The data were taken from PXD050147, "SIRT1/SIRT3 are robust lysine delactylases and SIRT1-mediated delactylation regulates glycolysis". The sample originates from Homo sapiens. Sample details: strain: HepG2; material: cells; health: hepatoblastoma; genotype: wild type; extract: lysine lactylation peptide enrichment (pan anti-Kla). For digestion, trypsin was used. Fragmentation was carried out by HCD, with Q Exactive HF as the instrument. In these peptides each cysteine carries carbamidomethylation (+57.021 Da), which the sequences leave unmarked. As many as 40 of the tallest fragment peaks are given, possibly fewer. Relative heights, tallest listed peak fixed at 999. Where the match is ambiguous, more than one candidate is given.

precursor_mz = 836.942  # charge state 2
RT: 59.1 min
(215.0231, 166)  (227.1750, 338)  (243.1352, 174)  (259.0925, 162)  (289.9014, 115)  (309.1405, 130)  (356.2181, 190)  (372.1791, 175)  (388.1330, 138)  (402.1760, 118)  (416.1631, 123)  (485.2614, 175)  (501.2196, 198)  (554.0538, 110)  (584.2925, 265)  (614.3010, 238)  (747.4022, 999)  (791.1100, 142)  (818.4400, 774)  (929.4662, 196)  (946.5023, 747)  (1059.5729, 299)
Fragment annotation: 747.4022 y6, 818.4400 y7, 946.5023 y8, 1059.5729 y9, 227.1750 b2, 356.2181 b3, 485.2614 b4, 614.3010 b5, 929.4662 y8-NH3, 243.1352 internal LE, 259.0925 internal EE, 372.1791 internal LEE, 388.1330 internal EEE, 501.2196 internal LEEE
Candidate peptides: {"LLEEEIQAPTSSK(lac)R": "good, 85%"}
Theoretical neutral mass: 1671.8679 Da; Share of listed intensity explained: 80%; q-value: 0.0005; Source protein: RNA polymerase II-associated factor 1 homolog (PAF1, Q8N7H5); Species: Homo sapiens; Neutral mass: 1671.869 Da; Order not shown by the fragments: P9-R14